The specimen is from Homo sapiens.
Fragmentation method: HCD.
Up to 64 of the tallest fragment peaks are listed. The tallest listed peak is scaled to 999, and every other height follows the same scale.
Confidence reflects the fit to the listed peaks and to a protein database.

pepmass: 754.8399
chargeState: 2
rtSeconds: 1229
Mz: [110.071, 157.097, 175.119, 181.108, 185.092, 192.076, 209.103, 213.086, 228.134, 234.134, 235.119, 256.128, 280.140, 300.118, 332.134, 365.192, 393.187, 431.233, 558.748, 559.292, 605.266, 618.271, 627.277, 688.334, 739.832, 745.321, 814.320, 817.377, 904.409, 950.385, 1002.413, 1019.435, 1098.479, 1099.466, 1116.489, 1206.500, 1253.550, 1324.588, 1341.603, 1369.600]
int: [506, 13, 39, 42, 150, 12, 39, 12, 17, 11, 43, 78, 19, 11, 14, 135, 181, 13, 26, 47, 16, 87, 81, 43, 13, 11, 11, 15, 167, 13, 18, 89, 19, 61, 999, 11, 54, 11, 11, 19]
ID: (+42.01)-AAAHPDSEEQQQR
Probability correct: 0.99
Modified residues: acetylation on the N-terminus
Theoretical neutral mass: 1507.6651 Da
Share of listed intensity explained: 97%
Measured neutral mass: 1507.665 Da
Residues the ladder does not order: A1-A2
Marked peaks:
- 1116.489: y9
- 110.071: Imm-H
- 393.187: b4
- 904.409: y7
- 185.092: b2
- 365.192: a4
- 1019.435: y8
- 618.271: y10-H2O++
- 627.277: y10++
- 256.128: b3
- 1099.466: y9-NH3
- 1253.550: y10
- 559.292: y4
- 235.119: int. HP
- 688.334: y5
- 181.108: int. AH-CO
- 175.119: y1
- 209.103: int. AH
- 558.748: y9++
- 280.140: int. AAH
- 1098.479: y9-H2O
- 1002.413: y8-NH3
- 228.134: a3
- 605.266: b6
- 817.377: y6
- 950.385: b9
- 157.097: a2
- 431.233: y3
- 213.086: int. PD
- 300.118: int. PDS
- 1206.500: b11
- 1324.588: y11